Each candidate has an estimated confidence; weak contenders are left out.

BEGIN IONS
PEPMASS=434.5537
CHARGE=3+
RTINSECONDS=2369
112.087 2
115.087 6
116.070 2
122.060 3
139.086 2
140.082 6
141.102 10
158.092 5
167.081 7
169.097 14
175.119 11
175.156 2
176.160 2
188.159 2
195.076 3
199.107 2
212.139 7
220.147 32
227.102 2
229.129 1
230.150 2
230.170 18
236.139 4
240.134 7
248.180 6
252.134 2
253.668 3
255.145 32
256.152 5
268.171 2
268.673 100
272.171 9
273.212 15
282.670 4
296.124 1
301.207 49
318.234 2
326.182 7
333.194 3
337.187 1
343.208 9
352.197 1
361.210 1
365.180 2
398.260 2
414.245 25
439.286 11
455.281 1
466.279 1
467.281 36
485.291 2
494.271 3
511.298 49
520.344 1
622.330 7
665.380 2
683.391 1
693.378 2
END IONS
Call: [+229.1629]-APS[+79.9663]PEPAAPR (0.99)
PTMs: a TMT 6/10/11-plex tag on the N-terminus and phosphorylation on S3
Molecular formula: C51[13C]4H90N14[15N]O19P
Calculated monoisotopic mass: 1300.6380 Da
Precursor error: +1.0 ppm
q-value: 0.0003
Protein match: B-cell lymphoma 3 protein (BCL3, P20749)
Residues: 39-48
Precursor neutral mass: 1300.639 Da
Fragment annotation:
112.087	immonium R-NH3
141.102	internal-PA-CO
158.092	y1-NH3
169.097	internal-PA
175.119	y1
199.107	internal-PE-CO
227.102	internal-PE
230.170	tag ion
240.134	internal-PAA
255.145	y2-NH3
256.152	y5²⁺
272.171	y2
273.212	a1
301.207	b1
326.182	y3-NH3
337.187	internal-PAAP
343.208	y3
398.260	b2
414.245	y4
467.281	b3-H3PO4
494.271	y5-NH3
511.298	y5
622.330	y6-H2O
693.378	b5-H3PO4

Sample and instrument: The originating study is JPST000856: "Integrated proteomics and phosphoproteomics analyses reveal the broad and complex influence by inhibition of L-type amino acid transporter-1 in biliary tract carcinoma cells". Origin (species): Homo sapiens. The sample: strain: KKU-100; material: biliary tract cancer cells; extract: IMAC phosphopeptide enrichment. Digested with trypsin. The mass spectrometer was Q Exactive.